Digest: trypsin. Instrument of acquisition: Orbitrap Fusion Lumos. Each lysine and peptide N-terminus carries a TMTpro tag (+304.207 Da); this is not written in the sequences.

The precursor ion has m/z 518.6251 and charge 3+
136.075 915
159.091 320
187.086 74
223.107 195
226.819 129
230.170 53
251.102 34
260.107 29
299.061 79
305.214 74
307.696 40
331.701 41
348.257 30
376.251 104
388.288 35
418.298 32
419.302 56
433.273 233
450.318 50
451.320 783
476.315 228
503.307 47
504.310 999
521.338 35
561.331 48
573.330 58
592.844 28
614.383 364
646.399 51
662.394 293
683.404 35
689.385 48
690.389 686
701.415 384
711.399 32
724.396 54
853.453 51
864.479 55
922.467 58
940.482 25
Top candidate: AGAWYSYK
Estimated confidence: 0.99
Formula: C62[13C]14H110N12[15N]4O18 | Calculated mass: 1552.8535 Da | Precursor error: -0.0 ppm | Bonds covered: 7 of 7 | Measured neutral mass: 1552.853 Da
Peak identities: 451.320 (y1), 614.383 (y2), 307.696 (y2++), 701.415 (y3), 864.479 (y4), 376.251 (b1), 433.273 (b2), 504.310 (b3), 690.389 (b4), 853.453 (b5), 940.482 (b6), 683.404 (y3-H2O), 922.467 (b6-H2O), 348.257 (a1), 476.315 (a3), 662.394 (a4), 223.107 (internal YS-CO), 251.102 (internal YS), 136.075 (immonium Y), 159.091 (immonium W), 305.214 (intact tag)